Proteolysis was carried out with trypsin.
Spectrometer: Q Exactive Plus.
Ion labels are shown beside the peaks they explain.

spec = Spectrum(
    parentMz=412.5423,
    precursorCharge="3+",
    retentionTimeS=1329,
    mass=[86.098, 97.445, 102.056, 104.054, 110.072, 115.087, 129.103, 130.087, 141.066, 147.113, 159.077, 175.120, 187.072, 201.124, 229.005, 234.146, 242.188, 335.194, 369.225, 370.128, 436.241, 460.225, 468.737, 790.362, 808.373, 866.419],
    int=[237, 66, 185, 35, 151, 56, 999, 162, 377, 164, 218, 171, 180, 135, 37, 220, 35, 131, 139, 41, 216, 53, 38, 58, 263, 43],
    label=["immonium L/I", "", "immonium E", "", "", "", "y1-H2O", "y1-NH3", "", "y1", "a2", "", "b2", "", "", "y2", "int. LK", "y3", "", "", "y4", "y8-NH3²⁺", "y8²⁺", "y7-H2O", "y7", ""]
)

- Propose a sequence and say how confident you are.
  #1 ADLKNEETTSK (prob. 0.99)

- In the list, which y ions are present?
  y1, y2, y3, y4, y7 and y8.

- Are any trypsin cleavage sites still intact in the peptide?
  The number of missed sites is 1: after K4.

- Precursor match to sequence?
  The theoretical value, m/z 412.5420, yields a relative error of +0.8 ppm.